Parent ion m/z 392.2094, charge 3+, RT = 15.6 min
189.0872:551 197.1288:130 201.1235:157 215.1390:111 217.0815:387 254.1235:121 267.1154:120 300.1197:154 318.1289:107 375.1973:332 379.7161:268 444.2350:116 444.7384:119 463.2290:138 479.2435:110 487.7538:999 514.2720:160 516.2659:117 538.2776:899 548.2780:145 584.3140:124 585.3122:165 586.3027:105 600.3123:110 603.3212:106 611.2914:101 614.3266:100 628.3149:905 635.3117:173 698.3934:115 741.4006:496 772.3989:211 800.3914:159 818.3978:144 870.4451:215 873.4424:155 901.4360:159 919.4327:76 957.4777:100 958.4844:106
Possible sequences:
1. VTSEINRAER (0.99)
Mods: none
Elemental formula: C47H83N17O18
Monoisotopic mass: 1173.6102 Da
Intensity explained: 68%
Source protein: Uncharacterized protein (LMXM_08_29_0480, E9AM31)
Position in protein: 226-235
Taxon: Leishmania mexicana
Assignments: 375.1973 [y3], 379.7161 [y6++], 444.2350 [y7++], 487.7538 [y8++], 538.2776 [y9++], 201.1235 [b2], 514.2720 [y4-NH3], 628.3149 [y5-NH3], 741.4006 [y6-NH3], 870.4451 [y7-NH3], 957.4777 [y8-NH3], 479.2435 [y8-NH3++], 189.0872 [internal TS], 217.0815 [internal SE], 300.1197 [internal TSE-H2O], 318.1289 [internal TSE], 444.7384 [y7++ isotope], 958.4844 [y8-NH3 isotope]

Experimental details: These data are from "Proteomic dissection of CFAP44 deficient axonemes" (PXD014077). This one is from Leishmania mexicana MHOM/GT/2001/U1103. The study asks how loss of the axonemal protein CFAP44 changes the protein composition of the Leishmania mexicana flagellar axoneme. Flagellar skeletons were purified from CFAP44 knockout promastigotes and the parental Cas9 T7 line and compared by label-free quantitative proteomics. The digesting enzyme was trypsin. Instrument: Q Exactive (fragmentation by HCD).